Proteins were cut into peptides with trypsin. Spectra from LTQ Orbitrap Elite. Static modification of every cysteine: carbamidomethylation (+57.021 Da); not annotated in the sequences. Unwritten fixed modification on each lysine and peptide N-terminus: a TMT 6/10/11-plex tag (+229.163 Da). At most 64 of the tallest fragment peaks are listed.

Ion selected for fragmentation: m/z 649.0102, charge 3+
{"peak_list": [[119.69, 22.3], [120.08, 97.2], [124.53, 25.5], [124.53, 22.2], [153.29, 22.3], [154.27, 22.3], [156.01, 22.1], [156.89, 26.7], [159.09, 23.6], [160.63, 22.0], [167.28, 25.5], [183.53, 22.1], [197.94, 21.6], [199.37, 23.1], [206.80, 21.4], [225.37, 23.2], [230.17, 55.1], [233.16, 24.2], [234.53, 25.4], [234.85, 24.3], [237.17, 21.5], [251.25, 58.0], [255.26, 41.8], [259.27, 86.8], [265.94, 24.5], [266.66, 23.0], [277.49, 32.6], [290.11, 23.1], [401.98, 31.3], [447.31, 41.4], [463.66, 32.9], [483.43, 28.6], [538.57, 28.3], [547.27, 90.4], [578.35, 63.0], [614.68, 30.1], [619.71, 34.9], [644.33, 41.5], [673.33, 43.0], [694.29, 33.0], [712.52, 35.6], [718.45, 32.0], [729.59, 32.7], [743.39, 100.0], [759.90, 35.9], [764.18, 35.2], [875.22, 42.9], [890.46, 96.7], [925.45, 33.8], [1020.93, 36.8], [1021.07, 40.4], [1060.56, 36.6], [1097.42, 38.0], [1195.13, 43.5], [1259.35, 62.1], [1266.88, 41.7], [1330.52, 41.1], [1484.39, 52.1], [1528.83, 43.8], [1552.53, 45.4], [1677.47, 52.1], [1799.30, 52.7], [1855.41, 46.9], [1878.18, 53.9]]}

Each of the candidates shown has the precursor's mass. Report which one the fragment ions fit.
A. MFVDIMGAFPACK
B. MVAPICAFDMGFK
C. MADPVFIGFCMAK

MADPVFIGFCMAK, labeled C. b and y ions matched to peaks: 0 for A, 0 for B and 7 for C.

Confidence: very high
Peak annotations: immonium F 120.08; tag ion 230.17; y2 447.31; b3 547.27; y3 578.35; b4 644.33; b5 743.39; b6 890.46; y6-NH3 925.45; b8 1060.56